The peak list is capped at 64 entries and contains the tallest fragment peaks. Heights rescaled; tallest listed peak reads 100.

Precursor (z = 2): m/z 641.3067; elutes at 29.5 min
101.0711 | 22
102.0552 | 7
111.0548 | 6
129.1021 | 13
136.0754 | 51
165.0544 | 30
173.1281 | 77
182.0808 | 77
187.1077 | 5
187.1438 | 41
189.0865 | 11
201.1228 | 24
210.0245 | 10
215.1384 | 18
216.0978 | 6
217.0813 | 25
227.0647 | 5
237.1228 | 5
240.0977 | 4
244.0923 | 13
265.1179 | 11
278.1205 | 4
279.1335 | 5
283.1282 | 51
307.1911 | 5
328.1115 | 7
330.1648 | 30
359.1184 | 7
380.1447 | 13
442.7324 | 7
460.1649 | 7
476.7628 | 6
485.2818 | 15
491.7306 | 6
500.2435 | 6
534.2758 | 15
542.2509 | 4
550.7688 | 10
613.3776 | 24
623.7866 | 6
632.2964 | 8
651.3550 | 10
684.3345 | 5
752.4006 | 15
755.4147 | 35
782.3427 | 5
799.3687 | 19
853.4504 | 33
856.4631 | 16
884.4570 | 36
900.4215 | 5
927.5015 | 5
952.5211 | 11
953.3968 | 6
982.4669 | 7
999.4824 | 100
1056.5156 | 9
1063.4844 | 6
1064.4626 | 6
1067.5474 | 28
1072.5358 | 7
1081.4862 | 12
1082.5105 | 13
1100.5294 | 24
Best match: SLQRGVNEDTY, probability 0.99
PTMs: none; Chemical formula: C53H84N16O21; Theoretical neutral mass: 1280.5997 Da; Precursor error: -0.7 ppm; Share of listed intensity explained: 64%; Cleavages seen: 6 of 10; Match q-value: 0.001; Source protein: Mitochondrial glutamate carrier 1 (SLC25A22, Q9H936); Residues: 255-265; Species: Homo sapiens; Neutral mass: 1280.599 Da; Termini: one end was not made by the enzyme
Assignments: immonium Q (101.07), immonium E (102.06), immonium Y (136.08), a2 (173.13), y1 (182.08), internal DT-CO (189.09), b2 (201.12), internal NE-CO (216.10), internal DT (217.08), internal NE (244.09), y2-H2O (265.12), y2 (283.13), internal NED (359.12), y3-H2O (380.14), b8²⁺ (442.73), internal NEDT (460.16), b4 (485.28), b9-NH3²⁺ (491.73), b9²⁺ (500.24), b10-NH3²⁺ (542.25), b10²⁺ (550.77), precursor-H2O²⁺ (632.30), b7 (755.41), a8 (856.46), b8 (884.46), b9 (999.48), y9-H2O (1063.48), y9-NH3 (1064.46), a10 (1072.54), y9 (1081.49), b10-H2O (1082.51), b10 (1100.53)

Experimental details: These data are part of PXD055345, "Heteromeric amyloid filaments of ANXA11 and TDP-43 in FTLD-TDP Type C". In terms of species, the sample is from Homo sapiens. Sarkosyl-insoluble filaments were extracted from cortex of individuals with FTLD-TDP Type C and analysed by chymotryptic peptide mass spectrometry. The aim was to identify the proteins that make up the filaments, including ANXA11 together with TDP-43. Runs are STAGE-tip peptide fractions from two individuals. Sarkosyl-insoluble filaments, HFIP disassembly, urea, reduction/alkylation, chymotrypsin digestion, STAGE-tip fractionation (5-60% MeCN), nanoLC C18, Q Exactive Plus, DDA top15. Recorded for this sample: material: prefrontal cortex, sarkosyl-insoluble filament extract; clinical group: FTLD-TDP type C; extract: sarkosyl-insoluble, chymotrypsin digest; fraction: 1. Proteolysis was carried out with chymotrypsin. The measurements used Q Exactive Plus as the mass spectrometer and HCD for fragmentation.